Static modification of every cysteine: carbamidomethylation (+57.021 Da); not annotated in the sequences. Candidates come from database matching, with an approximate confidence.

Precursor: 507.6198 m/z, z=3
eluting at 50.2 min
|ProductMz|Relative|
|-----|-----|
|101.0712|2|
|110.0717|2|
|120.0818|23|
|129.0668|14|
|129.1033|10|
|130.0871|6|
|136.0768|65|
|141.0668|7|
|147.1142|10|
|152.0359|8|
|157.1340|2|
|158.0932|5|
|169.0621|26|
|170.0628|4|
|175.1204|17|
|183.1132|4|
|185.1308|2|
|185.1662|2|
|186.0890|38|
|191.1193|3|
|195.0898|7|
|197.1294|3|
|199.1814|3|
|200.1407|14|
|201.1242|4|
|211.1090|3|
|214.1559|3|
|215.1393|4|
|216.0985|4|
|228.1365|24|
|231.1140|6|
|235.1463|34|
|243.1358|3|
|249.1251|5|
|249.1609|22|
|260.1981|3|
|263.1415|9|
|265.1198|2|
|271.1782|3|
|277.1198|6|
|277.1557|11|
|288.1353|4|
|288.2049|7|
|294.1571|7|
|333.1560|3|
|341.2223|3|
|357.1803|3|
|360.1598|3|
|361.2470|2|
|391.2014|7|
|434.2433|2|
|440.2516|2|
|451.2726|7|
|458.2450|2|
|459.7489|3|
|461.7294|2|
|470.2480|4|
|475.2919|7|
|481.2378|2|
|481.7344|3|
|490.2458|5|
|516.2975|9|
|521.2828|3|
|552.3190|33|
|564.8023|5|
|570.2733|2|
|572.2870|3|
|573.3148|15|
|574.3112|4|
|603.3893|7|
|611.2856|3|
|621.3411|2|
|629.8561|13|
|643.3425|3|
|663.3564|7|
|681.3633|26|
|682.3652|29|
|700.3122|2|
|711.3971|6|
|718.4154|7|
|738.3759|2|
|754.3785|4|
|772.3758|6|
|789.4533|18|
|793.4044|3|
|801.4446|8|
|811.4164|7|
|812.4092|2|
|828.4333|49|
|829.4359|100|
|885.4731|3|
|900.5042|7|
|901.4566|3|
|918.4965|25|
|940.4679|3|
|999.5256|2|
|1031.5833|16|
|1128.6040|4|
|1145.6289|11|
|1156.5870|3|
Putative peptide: VYINLEADKNTIK (confident)
Calculated monoisotopic mass: 1519.8246 Da | Error: +8.5 ppm | Backbone bonds with an ion: 12 of 12 | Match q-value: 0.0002
Peak labels:
m/z 129.1033: y1-H2O
m/z 130.0871: y1-NH3
m/z 136.0768: Y immonium
m/z 147.1142: y1
m/z 235.1463: a2
m/z 260.1981: y2
m/z 263.1415: b2
m/z 341.2223: internal-INL
m/z 357.1803: internal-NLE
m/z 361.2470: y3
m/z 391.2014: internal-YIN
m/z 459.7489: y8²⁺
m/z 475.2919: y4
m/z 516.2975: y9²⁺
m/z 564.8023: y10-NH3²⁺
m/z 572.2870: b10-NH3²⁺
m/z 573.3148: y10²⁺
m/z 603.3893: y5
m/z 621.3411: y11-NH3²⁺
m/z 629.8561: y11²⁺
m/z 711.3971: y12²⁺
m/z 718.4154: y6
m/z 789.4533: y7
m/z 918.4965: y8
m/z 1031.5833: y9
m/z 1128.6040: y10-NH3
m/z 1145.6289: y10
Looks chimeric with: GQFETYLR/2 at m/z 507.26, with y1 175.1204, b2 186.0890, y2 288.2049, b3 333.1560, y3 451.2726, y4 552.3190, y5 681.3633, y6 828.4333

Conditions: Protease: trypsin. Acquisition: HCD on Orbitrap Fusion Lumos.